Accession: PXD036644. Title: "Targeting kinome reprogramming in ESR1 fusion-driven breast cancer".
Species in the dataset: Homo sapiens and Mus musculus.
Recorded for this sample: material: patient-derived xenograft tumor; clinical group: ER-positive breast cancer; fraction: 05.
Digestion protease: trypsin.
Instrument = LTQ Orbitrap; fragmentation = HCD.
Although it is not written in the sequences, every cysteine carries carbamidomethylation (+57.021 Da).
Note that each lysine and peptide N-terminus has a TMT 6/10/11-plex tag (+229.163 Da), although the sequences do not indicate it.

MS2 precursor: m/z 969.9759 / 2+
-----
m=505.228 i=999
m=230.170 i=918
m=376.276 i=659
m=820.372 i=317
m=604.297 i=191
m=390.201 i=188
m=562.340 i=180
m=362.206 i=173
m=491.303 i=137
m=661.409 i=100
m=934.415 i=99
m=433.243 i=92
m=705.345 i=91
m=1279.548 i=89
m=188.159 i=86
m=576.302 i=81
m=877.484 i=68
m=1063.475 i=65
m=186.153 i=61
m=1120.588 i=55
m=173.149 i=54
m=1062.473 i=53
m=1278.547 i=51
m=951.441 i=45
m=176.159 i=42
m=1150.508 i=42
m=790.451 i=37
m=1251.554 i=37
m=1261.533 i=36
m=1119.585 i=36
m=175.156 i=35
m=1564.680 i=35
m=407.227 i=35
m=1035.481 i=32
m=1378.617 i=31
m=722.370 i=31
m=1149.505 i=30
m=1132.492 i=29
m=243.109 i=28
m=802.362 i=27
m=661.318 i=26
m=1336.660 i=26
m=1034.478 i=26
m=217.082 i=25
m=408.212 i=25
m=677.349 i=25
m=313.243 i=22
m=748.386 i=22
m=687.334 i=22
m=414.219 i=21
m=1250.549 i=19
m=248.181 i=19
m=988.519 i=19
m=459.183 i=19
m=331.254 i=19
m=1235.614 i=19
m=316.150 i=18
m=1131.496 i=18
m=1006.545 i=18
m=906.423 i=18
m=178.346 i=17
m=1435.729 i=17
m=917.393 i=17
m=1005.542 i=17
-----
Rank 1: CDVTDNQSEVADK
Certainty: 99%
Modified residues: only the fixed ones
Formula: C73[13C]8H133N19[15N]2O31S
Calculated monoisotopic mass: 1937.9406 Da
Mass error: -1.7 ppm
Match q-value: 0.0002
Protein: Nuclear pore complex protein Nup93 (NUP93, Q8N1F7)
Organism: Homo sapiens
Order not fixed by the main ion series: none
Peak annotations: b2 = 505.228; cleaved tag = 230.170; y1 = 376.276; b5 = 820.372; b3 = 604.297; b1 = 390.201; y3 = 562.340; a1 = 362.206; y2 = 491.303; y4 = 661.409; b6 = 934.415; b4 = 705.345; a3 = 576.302; y6 = 877.484; b7 iso1 = 1063.475; b7 = 1062.473; b9 = 1278.547; b8 iso1 = 1150.508; y5 = 790.451; b9-NH3 = 1261.533; y8 = 1119.585; a7 iso1 = 1035.481; b8 = 1149.505; int NQ = 243.109; b5-H2O = 802.362; a7 = 1034.478; int TD = 217.082; a4 = 677.349; b4-H2O = 687.334; a9 = 1250.549; y7-NH3 = 988.519; int TDNQ = 459.183; int DVT = 316.150; b8-H2O = 1131.496; y7 iso1 = 1006.545; a6 = 906.423; b6-NH3 = 917.393; y7 = 1005.542